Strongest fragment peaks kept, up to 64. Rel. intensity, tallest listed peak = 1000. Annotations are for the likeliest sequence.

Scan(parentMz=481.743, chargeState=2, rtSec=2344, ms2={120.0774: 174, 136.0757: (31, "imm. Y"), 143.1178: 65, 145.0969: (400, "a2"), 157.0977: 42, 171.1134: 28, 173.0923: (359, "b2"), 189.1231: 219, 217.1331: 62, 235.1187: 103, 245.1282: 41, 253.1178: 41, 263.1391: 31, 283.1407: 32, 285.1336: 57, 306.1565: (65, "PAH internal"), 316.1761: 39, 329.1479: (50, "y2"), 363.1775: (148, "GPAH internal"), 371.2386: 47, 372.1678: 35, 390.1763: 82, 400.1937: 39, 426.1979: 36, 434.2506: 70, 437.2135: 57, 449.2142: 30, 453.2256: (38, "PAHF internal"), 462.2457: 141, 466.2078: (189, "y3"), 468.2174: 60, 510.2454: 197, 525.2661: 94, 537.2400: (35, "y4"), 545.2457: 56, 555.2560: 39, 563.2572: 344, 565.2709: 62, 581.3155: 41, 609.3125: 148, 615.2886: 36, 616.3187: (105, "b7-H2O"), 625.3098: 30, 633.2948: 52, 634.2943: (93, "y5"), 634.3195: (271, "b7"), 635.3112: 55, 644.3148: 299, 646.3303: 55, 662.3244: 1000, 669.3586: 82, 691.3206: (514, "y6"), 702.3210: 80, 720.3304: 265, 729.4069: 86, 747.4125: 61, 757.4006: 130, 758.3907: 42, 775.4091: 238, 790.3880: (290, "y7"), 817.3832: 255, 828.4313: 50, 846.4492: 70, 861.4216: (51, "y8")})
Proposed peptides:
1) TAVGPAHFY (prob. 99%)
Chemical formula: C46H63N11O12; Explained intensity: 33%; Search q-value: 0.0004; Protein's organism: Homo sapiens; Order taken from the database: F8-Y9
Apparently also in the isolation window: HPVDNVIAV, 2+, precursor 482.27. Ions: 189.1231 y2 | 235.1187 b2 | 449.2142 b4 | 563.2572 b5 | 662.3244 b6 | 729.4069 y7 | 775.4091 b7 | 846.4492 b8

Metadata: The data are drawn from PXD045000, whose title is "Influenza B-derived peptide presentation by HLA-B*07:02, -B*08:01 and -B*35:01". Sample species: Homo sapiens. Conditions of this sample: strain: C1R.B*35:01; material: B-lymphoblastoid cells; genotype: transfected with HLA-B*35:01; treatment: uninfected; extract: HLA class I peptides immunopurified with W6/32 antibody; fraction: pool 6. Protease treatment was omitted before the peptides were measured. Acquisition instrument: Q Exactive.